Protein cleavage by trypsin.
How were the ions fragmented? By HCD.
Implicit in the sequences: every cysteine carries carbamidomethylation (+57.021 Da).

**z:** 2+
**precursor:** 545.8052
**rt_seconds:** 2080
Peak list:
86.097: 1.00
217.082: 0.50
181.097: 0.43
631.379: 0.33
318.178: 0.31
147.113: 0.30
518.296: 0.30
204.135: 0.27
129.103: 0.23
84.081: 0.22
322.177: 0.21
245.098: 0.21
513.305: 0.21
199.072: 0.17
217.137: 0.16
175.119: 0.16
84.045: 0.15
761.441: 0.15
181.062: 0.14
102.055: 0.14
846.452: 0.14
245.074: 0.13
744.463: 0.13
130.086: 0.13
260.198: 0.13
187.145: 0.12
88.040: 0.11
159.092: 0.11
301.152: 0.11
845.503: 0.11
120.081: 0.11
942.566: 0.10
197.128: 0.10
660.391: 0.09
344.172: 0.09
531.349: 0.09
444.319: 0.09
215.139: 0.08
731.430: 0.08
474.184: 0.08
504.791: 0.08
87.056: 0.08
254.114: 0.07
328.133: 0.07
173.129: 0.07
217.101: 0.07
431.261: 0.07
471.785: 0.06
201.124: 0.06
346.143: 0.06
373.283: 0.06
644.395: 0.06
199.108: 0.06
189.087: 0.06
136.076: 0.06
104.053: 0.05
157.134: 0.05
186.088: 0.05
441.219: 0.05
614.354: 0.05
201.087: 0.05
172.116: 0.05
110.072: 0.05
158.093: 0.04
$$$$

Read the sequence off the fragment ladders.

The neutral mass of the precursor (m/z 545.8052, 2+) is 1089.596 Da.

Starting from water plus a proton (19.018), the y series reads from the C-terminus:
y1 147.113: +128.095 = K
y2 260.198: +113.085 = L/I
y3 373.283: +113.085 = L/I
y4 444.319: +71.036 = A
y5 531.349: +87.030 = S
y6 660.391: +129.042 = E
y7 761.441: +101.050 = T
From the end of the y ladder to the whole peptide (MH+): 329.16 = an unread stretch

These singly charged ions give only part of the sequence: [gap 329.16]TESALLK. Any L could be I.

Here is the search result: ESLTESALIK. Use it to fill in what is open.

329.16 = ESL (calculated 329.159)
Calculated mass 1089.592 Da; observed 1089.596 Da.

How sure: 99%
Peak annotations:
84.045  imm E-H2O
84.081  imm K-NH3
86.097  imm L/I
102.055  a1
129.103  y1-H2O
130.086  y1-NH3
147.113  y1
189.087  a2
199.072  b2-H2O
217.082  b2
260.198  y2
373.283  y3
444.319  y4
531.349  y5
660.391  y6
761.441  y7
Probable co-eluting peptide: M(ox)PTILSINGK, charge 2, m/z 545.30; its peaks: y2 204.135, y3 318.178, b3 346.143, y4 431.261, y5 518.296, y6 631.379, y7 744.463, y9 942.566